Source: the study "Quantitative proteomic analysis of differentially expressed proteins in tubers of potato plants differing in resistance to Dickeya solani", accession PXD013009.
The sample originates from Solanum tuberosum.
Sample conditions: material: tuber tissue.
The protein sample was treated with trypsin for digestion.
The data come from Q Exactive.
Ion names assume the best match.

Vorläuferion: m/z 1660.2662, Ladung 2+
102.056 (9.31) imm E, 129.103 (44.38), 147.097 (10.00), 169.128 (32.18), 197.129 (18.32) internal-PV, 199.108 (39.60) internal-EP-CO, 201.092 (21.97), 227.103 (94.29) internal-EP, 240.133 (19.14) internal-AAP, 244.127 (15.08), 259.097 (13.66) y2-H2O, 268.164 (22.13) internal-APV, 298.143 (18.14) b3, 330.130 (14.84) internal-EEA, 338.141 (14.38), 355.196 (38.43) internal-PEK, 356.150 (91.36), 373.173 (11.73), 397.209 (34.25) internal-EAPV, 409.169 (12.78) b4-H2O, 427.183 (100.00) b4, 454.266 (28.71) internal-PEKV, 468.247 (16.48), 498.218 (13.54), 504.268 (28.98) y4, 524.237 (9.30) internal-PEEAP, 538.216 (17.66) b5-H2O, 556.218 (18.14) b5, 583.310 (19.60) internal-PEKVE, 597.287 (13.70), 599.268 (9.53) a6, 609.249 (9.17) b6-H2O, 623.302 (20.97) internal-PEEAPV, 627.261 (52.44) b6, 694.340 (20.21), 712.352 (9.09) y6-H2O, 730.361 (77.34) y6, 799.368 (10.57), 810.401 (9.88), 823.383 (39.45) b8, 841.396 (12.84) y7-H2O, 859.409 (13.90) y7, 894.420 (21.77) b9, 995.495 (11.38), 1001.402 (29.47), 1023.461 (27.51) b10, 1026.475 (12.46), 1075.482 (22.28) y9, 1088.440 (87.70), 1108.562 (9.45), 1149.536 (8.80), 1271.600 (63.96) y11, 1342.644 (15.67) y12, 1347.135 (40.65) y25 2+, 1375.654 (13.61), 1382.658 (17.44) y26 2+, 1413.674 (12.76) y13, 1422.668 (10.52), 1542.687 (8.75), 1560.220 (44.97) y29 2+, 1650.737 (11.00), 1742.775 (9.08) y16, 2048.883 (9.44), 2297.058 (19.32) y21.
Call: AEPEEAPVAEPEAEKAEEAAPVSEEPEKVEE
Certainty: 99%
Other contenders: none found
Calculated mass: 3318.5151 Da | Error: +0.8 ppm | Cleavages seen: 16 of 30 | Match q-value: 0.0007 | Protein match: Induced stolen tip protein TUB8-like (KY290_006860, A0ABQ7W3Y8) | Residues: 118-148 | Precursor neutral mass: 3318.518 Da | Residues the ladder does not order: A1-E2, P7-V8, P11-K15, A16-E18, P21-V22, S23-E24, P26-E27, K28-E31